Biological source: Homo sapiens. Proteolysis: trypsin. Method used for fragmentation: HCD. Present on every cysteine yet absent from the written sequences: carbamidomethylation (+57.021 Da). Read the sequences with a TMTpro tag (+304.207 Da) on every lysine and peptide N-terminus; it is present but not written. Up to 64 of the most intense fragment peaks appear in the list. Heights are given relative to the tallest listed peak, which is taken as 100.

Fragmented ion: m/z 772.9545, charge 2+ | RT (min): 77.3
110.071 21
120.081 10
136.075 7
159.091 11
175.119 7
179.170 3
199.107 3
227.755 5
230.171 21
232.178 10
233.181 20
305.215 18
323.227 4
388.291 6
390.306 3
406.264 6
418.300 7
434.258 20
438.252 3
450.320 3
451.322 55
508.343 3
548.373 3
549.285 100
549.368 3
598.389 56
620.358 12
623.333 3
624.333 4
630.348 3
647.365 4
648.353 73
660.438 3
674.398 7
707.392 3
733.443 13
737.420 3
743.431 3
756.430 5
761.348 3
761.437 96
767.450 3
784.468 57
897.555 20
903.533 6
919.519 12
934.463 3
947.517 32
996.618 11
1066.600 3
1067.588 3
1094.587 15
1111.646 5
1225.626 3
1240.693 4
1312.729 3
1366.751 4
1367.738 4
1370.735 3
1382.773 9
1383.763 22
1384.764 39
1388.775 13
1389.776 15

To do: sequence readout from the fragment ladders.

The 2+ precursor ion, m/z 772.9545, has neutral mass 1543.894 Da.

y ladder (C-terminus first), start = water + proton (19.018):
y1 451.322: +432.304 = K(+304.21)
y2 598.389: +147.067 = F
y3 784.468: +186.079 = W
y4 897.555: +113.087 = L/I
y5 996.618: +99.063 = V
y6 1111.646: +115.028 = D
Last y ion to MH+: 433.26 = E with the terminal +304.21

Starting from a proton (1.007), the b series reads from the N-terminus:
b1 434.258: +433.251 = E with the terminal +304.21
b2 549.285: +115.027 = D
b3 648.353: +99.068 = V
b4 761.437: +113.084 = L/I
b5 947.517: +186.080 = W
b6 1094.587: +147.070 = F
Taking water and the last b ion from MH+ leaves 432.30 = K(+304.21)

Peptide matched to the spectrum: EDVLWFK, computed mass 1543.890 Da. Note that the steps do not separate L from I.

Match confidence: 99%
Labelled peaks: 120.081 imm. F; 159.091 imm. W; 305.215 whole tag; 406.264 a1+; 434.258 b1+; 451.322 y1+; 549.285 b2+; 598.389 y2+; 620.358 a3+; 630.348 b3-H2O+; 648.353 b3+; 733.443 a4+; 743.431 b4-H2O+; 761.437 b4+; 784.468 y3+; 897.555 y4+; 919.519 a5+; 947.517 b5+; 996.618 y5+; 1094.587 b6+; 1111.646 y6+